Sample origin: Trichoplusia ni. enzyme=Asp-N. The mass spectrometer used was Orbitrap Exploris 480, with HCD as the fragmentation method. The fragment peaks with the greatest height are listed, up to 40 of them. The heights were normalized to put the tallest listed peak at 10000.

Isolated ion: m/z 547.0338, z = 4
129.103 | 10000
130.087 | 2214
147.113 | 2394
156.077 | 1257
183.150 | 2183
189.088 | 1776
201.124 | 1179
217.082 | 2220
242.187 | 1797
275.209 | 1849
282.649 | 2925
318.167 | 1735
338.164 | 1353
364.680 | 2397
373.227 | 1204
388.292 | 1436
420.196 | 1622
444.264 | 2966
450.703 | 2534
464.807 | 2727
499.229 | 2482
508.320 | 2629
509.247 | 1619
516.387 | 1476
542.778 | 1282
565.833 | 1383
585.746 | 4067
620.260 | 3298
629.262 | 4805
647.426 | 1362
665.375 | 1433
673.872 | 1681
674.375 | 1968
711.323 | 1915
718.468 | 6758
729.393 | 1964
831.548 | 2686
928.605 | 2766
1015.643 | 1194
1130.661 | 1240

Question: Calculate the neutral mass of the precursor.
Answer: Computed: 2184.106 Da. Method: (m/z − 1.00728) × 4.

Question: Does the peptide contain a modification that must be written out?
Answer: Negative.

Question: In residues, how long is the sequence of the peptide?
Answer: 19 residues.

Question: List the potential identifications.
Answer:
- DKHQMAQSEDSPIAMKLKK (99%)

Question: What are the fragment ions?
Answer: 129.103 (y1-H2O), 130.087 (y1-NH3), 147.113 (y1), 189.088 (int. SE-CO), 217.082 (int. SE), 242.187 (int. KL), 275.209 (y2), 373.227 (int. MKL), 388.292 (y3), 420.196 (b7 2+), 444.264 (int. IAMK), 464.807 (y8 2+), 508.320 (y9 2+), 509.247 (b4), 516.387 (y4), 542.778 (prec-NH3 4+), 565.833 (y10 2+), 585.746 (b10 2+), 620.260 (b11-H2O 2+), 629.262 (b11 2+), 647.426 (y5), 673.872 (y12 2+), 674.375 (y12 2+ isotope), 711.323 (b6), 718.468 (y6), 729.393 (y13-NH3 2+), 831.548 (y7), 928.605 (y8), 1015.643 (y9), 1130.661 (y10)